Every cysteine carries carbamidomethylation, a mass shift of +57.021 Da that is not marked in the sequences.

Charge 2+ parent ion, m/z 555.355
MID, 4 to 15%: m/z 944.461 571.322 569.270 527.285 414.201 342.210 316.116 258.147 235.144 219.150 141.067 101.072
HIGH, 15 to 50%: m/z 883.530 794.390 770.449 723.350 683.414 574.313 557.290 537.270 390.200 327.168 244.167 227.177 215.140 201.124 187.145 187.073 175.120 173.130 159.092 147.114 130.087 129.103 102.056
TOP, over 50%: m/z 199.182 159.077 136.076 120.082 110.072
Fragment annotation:
199.182 → a2
227.177 → b2
129.103 → y1-H2O
147.114 → y1
244.167 → y2
883.530 → y8
683.414 → y6
770.449 → y7
130.087 → y1-NH3
327.168 → internal PTQ
101.072 → imm Q
342.210 → y6²⁺
414.201 → internal SPTQ
Possible sequences:
1. IIISPTQLPK (prob. 99%)
Mods: none
Molecular formula: C52H92N12O14
Calculated mass: 1108.6856 Da
Explained intensity: 35%
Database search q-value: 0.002
Protein's organism: Candida albicans
Measured neutral mass: 1108.695 Da
Order taken from the database: P5-L8

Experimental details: The sample was taken from Candida albicans. The sample: material: isolated mitochondria; extract: FASP trypsin digest. Digestion of the proteins employed trypsin. For these measurements the instrument was LTQ Orbitrap Elite and fragmentation was done by HCD.